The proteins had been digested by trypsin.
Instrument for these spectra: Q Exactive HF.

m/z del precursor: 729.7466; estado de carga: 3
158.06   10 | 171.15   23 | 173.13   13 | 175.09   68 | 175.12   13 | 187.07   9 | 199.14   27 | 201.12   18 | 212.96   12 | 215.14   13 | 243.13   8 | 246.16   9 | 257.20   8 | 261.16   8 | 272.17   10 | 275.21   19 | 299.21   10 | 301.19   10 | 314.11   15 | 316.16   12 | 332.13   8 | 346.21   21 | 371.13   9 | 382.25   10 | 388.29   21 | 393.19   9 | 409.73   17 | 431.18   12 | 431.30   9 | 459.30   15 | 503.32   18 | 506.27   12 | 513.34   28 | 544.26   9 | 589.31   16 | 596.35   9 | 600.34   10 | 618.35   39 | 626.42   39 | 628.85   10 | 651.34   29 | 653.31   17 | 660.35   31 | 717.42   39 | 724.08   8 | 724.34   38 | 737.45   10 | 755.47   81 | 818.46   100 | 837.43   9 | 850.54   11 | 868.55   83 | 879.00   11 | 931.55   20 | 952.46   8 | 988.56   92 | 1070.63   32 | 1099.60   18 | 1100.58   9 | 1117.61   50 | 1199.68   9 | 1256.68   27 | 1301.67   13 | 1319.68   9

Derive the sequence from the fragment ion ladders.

The precursor has m/z 729.7466 and charge 3+, which gives a neutral mass of 2186.218 Da.

The y series is read from the C-terminus and starts from water plus a proton (19.018):
y2 275.21: +256.19 = maybe K + K
y3 388.29: +113.08 = L/I
y4 503.32: +115.03 = D
y5 618.35: +115.03 = D
y6 717.42: +99.07 = V
y7 818.46: +101.04 = T
y8 931.55: +113.09 = L/I
y9 988.56: +57.01 = G
y10 1117.61: +129.05 = E
y(n) 1319.68: +202.07 = a gap that could be A + M, or D + S
Taking the last y ion from MH+ leaves 867.55 = residues not identified by this step

b ladder, starting at 1.007 for a proton, read from the N-terminus:
b(n) 299.21: +298.20 = residues not identified by this step
b(n) 513.34: +214.13 = a gap that could be L/I + T
b(n) 626.42: +113.08 = L/I
b(n) 755.47: +129.05 = E
b(n) 868.55: +113.08 = L/I
b(n) 1070.63: +202.08 = a gap that could be A + M, or T + T
b(n) 1199.68: +129.05 = E

Reading, N- to C-terminus: {298.20}{214.13}LEL{202.08}EGLTVDDL{256.19} (unresolved stretches are given as masses). Read L as L or I.

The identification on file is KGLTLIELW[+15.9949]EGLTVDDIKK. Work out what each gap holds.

Gap 298.20 -> KGL (298.200)
Gap 214.13 -> TL (214.132)
Gap 202.08 -> W[+15.9949] (202.074)
Gap 256.19 -> KK (256.190)
The peptide's calculated mass is 2186.220 Da.

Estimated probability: 0.90
Marked peaks:
818.46 y7
988.56 y9
868.55 b8
755.47 b7
1117.61 y10
626.42 b6
618.35 y5
717.42 y6
1070.63 b9
660.35 y11++
651.34 y11-H2O++
513.34 b5
1256.68 b11
388.29 y3
931.55 y8
275.21 y2
1099.60 y10-H2O
201.12 int TV
503.32 y4
409.73 y7++
314.11 int W[+15.9949]E-H2O
215.14 int LT
1301.67 y11-H2O
173.13 int TV-CO
431.18 int TVDD
316.16 int LW[+15.9949]
850.54 b8-H2O
600.34 b10++
299.21 b3
628.85 b11++
382.25 b4-H2O
737.45 b7-H2O
1199.68 b10
1319.68 y11
187.07 int EG
1100.58 y10-NH3
243.13 int IE
332.13 int W[+15.9949]E
257.20 y2-H2O